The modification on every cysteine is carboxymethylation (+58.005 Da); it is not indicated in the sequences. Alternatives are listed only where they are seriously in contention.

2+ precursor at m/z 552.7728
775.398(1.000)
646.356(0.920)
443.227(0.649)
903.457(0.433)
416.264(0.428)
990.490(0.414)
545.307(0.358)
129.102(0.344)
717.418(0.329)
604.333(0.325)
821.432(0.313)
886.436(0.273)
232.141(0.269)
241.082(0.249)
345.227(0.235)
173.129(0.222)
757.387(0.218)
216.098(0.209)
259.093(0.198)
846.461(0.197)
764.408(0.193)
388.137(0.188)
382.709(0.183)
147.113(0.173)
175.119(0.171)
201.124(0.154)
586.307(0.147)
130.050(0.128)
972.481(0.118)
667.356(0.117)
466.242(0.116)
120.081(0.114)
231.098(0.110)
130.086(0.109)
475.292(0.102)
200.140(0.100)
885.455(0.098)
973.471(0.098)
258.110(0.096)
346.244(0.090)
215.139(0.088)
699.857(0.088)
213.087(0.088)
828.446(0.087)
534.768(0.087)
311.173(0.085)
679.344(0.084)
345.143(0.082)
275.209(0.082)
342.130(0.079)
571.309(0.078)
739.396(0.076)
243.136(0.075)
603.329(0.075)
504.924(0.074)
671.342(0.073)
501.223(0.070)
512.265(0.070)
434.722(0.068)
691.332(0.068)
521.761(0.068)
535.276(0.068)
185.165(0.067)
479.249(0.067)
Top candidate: [+27.9949]-TEELEEAKK 0.80 / T[+27.9949]EELEEAKK 0.10
The doubt is over which residue is modified.
Measured neutral mass: 1103.531 Da
Assigned peaks (top candidate):
- y1-H2O, 129.102
- y6, 717.418
- y5, 604.333
- b2-H2O, 241.082
- b2, 259.093
- y7, 846.461
- b3, 388.137
- y1, 147.113
- b1, 130.050
- a2, 231.098
- y1-NH3, 130.086
- y4, 475.292
- y3, 346.244
- y7-H2O, 828.446
- y2, 275.209
- b4, 501.223
- y8-H2O++, 479.249

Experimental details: Sample: Sus scrofa. The peptides result from digestion with trypsin. Recorded on Orbitrap Fusion.